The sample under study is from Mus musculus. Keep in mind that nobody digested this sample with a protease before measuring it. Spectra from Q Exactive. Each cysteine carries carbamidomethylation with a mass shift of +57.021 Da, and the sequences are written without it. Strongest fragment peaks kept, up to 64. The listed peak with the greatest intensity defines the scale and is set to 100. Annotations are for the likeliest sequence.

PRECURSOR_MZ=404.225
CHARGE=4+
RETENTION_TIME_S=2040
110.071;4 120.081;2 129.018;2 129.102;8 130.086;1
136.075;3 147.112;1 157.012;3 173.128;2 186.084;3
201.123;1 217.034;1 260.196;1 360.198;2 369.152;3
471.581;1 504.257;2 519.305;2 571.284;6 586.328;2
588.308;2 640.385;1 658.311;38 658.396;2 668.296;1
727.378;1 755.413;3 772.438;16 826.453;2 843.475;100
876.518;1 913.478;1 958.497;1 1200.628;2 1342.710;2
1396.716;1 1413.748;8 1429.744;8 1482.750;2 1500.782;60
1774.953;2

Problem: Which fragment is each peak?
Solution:
360.198: y3
588.308: y5
843.475: y7
958.497: y8
1200.628: y10
1413.748: y12
1500.782: y13
201.123: b2
571.284: y5-17
727.378: y6-17
826.453: y7-17
1396.716: y12-17
173.128: a2

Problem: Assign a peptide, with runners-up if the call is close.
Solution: LSGREIDVRIDRNA - 0.99

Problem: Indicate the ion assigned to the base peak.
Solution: At m/z 843.475: y7, corresponding to the last 7 residues (VRIDRNA), charge 1+.

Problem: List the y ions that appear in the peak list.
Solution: y3, y5, y7, y8, y10, y12 and y13.

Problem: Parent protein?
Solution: Heterogeneous nuclear ribonucleoprotein M (Hnrnpm, Q9D0E1), residues 716 to 729 (other genes whose proteins hold it: 1).

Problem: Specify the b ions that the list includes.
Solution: b2.